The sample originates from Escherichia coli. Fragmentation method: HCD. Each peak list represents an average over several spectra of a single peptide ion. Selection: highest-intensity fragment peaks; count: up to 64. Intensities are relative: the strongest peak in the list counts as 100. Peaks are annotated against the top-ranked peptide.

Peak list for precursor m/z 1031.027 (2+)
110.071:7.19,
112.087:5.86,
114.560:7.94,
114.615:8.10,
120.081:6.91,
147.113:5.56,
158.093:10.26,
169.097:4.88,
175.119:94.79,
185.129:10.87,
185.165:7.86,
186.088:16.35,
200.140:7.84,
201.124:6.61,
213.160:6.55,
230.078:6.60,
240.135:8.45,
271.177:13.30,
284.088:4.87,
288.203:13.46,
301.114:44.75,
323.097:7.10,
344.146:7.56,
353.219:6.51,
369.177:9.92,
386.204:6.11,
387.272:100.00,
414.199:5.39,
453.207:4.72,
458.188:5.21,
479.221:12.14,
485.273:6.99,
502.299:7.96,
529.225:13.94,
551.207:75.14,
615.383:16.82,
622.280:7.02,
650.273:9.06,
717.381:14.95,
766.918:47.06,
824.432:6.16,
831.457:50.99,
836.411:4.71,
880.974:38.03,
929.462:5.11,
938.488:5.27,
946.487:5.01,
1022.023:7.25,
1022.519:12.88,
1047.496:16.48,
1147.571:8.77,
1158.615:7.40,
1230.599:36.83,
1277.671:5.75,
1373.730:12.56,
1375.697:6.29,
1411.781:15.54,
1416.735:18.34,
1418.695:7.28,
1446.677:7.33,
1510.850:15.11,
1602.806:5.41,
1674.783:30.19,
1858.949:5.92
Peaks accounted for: 175.119 [y1] | 288.203 [y2] | 387.272 [y3] | 502.299 [y4] | 615.383 [y5] | 831.457 [y7] | 946.487 [y8] | 1411.781 [y13] | 1510.850 [y14] | 824.432 [y15++] | 880.974 [y16++] | 938.488 [y17++] | 186.088 [b2] | 301.114 [b3] | 414.199 [b4] | 551.207 [b5] | 650.273 [b6] | 1230.599 [b12] | 1446.677 [b14] | 1674.783 [b16] | 271.177 [y2-NH3] | 485.273 [y4-NH3] | 929.462 [y8-NH3] | 1858.949 [y17-NH3] | 284.088 [b3-NH3] | 158.093 [a2] | 386.204 [a4] | 622.280 [a6] | 1418.695 [a14] | 1022.023 [prec-H2O++] | 1022.519 [prec-NH3++] | 169.097 [internal PA] | 185.129 [internal AL] | 185.165 [internal VL-CO] | 213.160 [internal VL] | 230.078 [internal ND] | 240.135 [internal PAA] | 353.219 [internal PAAL] | 112.087 [imm. R-NH3]
Leading candidate: ANDIDVPAALIDSEIDVLR with a sodium ion in place of a proton (+21.982 Da) (unlocalised)
Probability: 99%